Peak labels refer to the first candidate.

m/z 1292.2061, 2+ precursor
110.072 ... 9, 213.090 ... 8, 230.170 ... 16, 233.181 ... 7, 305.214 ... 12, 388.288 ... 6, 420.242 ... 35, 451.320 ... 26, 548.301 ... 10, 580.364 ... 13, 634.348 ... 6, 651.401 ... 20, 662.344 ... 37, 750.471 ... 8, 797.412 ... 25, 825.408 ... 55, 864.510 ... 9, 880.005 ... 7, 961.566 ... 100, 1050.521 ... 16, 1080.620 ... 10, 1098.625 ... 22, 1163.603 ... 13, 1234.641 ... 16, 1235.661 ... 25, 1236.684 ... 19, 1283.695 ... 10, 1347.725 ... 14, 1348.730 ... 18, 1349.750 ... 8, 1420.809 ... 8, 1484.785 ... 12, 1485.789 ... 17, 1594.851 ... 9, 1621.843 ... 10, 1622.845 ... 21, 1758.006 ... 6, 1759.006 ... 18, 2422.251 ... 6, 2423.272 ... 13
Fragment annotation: 451.320 y1+ +K[+304.2071], 580.364 y2+ +E, 651.401 y3+ +A, 750.471 y4+ +V, 864.510 y5+ +N, 961.566 y6+ +P, 1098.625 y7+ +H, 1758.006 y14+, 420.242 b1+ +[+304.2071]-D, 548.301 b2+ +Q, 662.344 b3+ +N, 825.408 b4+ +Y, 1050.521 b7+ +PGA, 1163.603 b8+ +I, 1234.641 b9+ +A, 1347.725 b10+ +I, 1484.785 b11+ +H, 1621.843 b12+ +H, 1080.620 y7-H2O+, 634.348 a3+, 797.412 a4+, 110.072 H immonium, 305.214 whole tag, 1348.730 b10+ M+1, 1485.789 b11+ M+1, 1622.845 b12+ M+1, 1759.006 y14+ M+1
Leading candidate: [+304.2071]-DQNYPGAIAIHHPNVAEK[+304.2071] isolated at M+1 [85%]
Modified residues: a TMTpro tag on the N-terminus and a TMTpro tag on K18; Molecular formula: C103[13C]14H182N28[15N]4O33; Monoisotopic mass: 2581.3898 Da; From protein: Protease 1 (P15636); Residues: 343-360; Species: Achromobacter lyticus

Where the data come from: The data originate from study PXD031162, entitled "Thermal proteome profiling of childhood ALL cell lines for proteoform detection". The sample under study is from Homo sapiens. Sample conditions: material: cells; health: childhood B cell precursor acute lymphoblastic leukemia; extract: soluble protein after heat treatment; fraction: 55. Proteolysis was carried out with trypsin. Note that the data were acquired on Q Exactive HF with HCD fragmentation.